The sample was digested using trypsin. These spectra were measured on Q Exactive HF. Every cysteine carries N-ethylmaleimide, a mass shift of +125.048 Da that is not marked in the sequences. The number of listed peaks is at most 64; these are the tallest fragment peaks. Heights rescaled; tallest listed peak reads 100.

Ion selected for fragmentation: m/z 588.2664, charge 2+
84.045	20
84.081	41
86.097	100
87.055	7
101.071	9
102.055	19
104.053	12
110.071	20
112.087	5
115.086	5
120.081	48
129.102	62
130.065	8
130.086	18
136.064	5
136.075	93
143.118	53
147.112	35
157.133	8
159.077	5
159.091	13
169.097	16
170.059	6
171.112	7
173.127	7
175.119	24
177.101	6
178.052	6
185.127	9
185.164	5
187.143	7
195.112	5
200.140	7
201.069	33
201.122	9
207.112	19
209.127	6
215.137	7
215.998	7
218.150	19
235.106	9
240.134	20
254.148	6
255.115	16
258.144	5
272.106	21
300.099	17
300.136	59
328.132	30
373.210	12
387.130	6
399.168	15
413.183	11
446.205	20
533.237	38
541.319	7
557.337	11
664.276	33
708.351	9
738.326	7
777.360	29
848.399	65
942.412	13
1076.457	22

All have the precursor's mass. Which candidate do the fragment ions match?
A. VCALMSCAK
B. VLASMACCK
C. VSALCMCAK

The answer is A. Matched b and y ions by option: 10 for A, 2 for B and 5 for C.

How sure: 0.99
Fragment assignments:
m/z 147.112: y1
m/z 218.150: y2
m/z 446.205: y3
m/z 533.237: y4
m/z 664.276: y5
m/z 777.360: y6
m/z 848.399: y7
m/z 1076.457: y8
m/z 328.132: b2
m/z 399.168: b3
m/z 129.102: y1-H2O
m/z 130.086: y1-NH3
m/z 200.140: y2-H2O
m/z 201.122: y2-NH3
m/z 300.136: a2
m/z 387.130: int SCA
m/z 413.183: int CAL
m/z 84.081: imm. K-NH3
m/z 86.097: imm. L/I
m/z 104.053: imm. M